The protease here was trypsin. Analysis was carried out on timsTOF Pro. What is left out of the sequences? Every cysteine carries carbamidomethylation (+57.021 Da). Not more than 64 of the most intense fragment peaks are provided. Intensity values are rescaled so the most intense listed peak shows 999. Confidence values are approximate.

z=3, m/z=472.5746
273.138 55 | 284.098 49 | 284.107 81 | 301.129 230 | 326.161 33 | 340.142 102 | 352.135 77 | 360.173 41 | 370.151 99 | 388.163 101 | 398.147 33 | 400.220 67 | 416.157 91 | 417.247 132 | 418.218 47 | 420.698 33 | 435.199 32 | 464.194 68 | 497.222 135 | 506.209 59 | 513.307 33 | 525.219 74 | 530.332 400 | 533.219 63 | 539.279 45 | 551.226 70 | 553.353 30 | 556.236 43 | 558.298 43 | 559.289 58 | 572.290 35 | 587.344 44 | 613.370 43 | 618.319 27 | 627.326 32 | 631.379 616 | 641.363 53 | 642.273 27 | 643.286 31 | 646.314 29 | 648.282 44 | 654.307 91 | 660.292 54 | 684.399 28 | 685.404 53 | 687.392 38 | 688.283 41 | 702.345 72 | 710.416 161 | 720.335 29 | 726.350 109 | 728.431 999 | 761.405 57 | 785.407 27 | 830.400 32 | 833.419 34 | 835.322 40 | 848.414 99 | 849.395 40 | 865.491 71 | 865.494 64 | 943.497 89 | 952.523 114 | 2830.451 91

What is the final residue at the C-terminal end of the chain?
Arginine, symbol R.

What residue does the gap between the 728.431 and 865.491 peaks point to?
Taking the difference yields 137.060, in agreement with histidine (H), residue mass 137.059.

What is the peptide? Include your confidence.
YHYSHPTLLER - 99%

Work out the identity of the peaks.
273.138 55 a2 | 284.098 49 n/a | 284.107 81 n/a | 301.129 230 b2 | 326.161 33 n/a | 340.142 102 n/a | 352.135 77 n/a | 360.173 41 n/a | 370.151 99 internal HYS-18 | 388.163 101 internal HYS | 398.147 33 n/a | 400.220 67 y3-17 | 416.157 91 n/a | 417.247 132 y3 | 418.218 47 y10(3+) | 420.698 33 n/a | 435.199 32 n/a | 464.194 68 b3 | 497.222 135 n/a | 506.209 59 n/a | 513.307 33 y4-17 | 525.219 74 internal HYSH | 530.332 400 y4 | 533.219 63 b4-18 | 539.279 45 n/a | 551.226 70 b4 | 553.353 30 n/a | 556.236 43 n/a | 558.298 43 y9(2+) | 559.289 58 n/a | 572.290 35 n/a | 587.344 44 n/a | 613.370 43 y5-18 | 618.319 27 y10-17(2+) | 627.326 32 n/a | 631.379 616 y5 | 641.363 53 n/a | 642.273 27 n/a | 643.286 31 n/a | 646.314 29 n/a | 648.282 44 n/a | 654.307 91 n/a | 660.292 54 a5 | 684.399 28 n/a | 685.404 53 n/a | 687.392 38 n/a | 688.283 41 b5 | 702.345 72 n/a | 710.416 161 y6-18 | 720.335 29 n/a | 726.350 109 n/a | 728.431 999 y6 | 761.405 57 n/a | 785.407 27 n/a | 830.400 32 n/a | 833.419 34 n/a | 835.322 40 n/a | 848.414 99 n/a | 849.395 40 n/a | 865.491 71 y7 | 865.494 64 n/a | 943.497 89 n/a | 952.523 114 y8 | 2830.451 91 n/a